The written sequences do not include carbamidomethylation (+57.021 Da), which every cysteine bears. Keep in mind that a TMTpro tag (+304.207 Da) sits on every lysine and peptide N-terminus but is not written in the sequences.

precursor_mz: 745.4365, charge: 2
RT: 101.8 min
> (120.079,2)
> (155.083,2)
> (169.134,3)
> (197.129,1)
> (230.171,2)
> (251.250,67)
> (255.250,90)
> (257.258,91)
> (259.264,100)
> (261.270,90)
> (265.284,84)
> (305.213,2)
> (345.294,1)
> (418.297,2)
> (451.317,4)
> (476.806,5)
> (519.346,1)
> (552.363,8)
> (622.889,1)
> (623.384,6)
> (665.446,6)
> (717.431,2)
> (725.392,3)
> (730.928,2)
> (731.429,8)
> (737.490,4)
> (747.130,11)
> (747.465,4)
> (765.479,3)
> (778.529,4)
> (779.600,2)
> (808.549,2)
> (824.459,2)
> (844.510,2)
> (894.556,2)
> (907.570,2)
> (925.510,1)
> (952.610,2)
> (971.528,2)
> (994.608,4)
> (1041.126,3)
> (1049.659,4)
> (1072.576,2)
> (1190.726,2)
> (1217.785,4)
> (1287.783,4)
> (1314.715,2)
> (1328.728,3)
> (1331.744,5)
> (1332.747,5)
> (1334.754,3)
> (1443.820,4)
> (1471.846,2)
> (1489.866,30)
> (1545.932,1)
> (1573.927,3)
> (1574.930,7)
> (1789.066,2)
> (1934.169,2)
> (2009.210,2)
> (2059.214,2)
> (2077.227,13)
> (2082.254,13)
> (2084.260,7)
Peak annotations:
1489.866	p
737.490	a4
747.465	b4-H2O
451.317	y1
765.479	b4
725.392	y3
1072.576	y6
120.079	imm F
824.459	y4
418.297	b1
305.213	intact tag
971.528	y5
519.346	b2
925.510	b5
Hits: {"LTFVCNK": "90%"}
Modified residues: only the fixed ones; Theoretical neutral mass: 1488.8620 Da; Intensity explained: 8%; Protein's organism: Cricetulus griseus; Precursor neutral mass: 1488.858 Da

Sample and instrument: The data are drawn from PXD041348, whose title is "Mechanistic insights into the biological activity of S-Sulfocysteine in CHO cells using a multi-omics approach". This sample is of Cricetulus griseus origin. Sample details: run type: fraction series; strain: CHO-K1 GS; material: cells; extract: tryptic peptides, high pH reversed-phase fraction; fraction: fraction 4. Cleavage enzyme: trypsin. MS/MS acquired on timsTOF Pro.